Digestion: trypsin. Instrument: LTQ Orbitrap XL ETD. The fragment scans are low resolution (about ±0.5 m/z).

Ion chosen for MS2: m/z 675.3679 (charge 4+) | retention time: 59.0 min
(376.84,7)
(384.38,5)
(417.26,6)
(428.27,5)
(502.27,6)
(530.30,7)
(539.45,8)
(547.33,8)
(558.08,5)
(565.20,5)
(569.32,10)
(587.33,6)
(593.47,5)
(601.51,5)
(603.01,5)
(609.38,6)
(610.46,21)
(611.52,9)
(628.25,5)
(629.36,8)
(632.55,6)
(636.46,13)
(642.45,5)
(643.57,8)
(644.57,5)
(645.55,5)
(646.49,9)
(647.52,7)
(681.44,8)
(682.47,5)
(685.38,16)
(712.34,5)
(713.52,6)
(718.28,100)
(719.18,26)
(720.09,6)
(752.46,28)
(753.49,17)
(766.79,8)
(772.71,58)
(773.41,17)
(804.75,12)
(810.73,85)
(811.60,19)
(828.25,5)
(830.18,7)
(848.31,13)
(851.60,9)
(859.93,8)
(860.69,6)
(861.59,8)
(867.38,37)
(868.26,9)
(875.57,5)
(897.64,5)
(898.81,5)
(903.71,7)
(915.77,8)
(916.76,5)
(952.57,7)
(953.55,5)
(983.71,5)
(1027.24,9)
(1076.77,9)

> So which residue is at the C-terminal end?
Lysine, written K.

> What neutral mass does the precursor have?
Subtract 1.00728 from the m/z and multiply the result by 4: 2697.442 Da.

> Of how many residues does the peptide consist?
26 residues long.

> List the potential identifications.
VGLNYVSC[+57.0215]SPFRVPVATVAAAHAALK
ID confidence: 99%

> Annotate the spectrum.
530.30 b5-NH3, 539.45 y5, 547.33 b5, 610.46 y6, 611.52 y6 isotope, 629.36 b6-NH3, 646.49 b6, 681.44 y7, 685.38 y20 3+, 718.28 y21 3+, 752.46 y8, 753.49 y8 isotope, 772.71 y22 3+, 810.73 y23 3+, 848.31 y24 3+, 851.60 y9, 867.38 y25 3+, 903.71 y18 2+, 952.57 y10, 953.55 y10 isotope, 983.71 y19 2+, 1027.24 y20 2+, 1076.77 y21 2+

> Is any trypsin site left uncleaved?
It contains 1, located after R12.

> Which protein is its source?
Pyruvate, phosphate dikinase (C3747_44g137, A0A2V2WXN9), residues 872 to 897 (not unique: other genes encoding it, 3).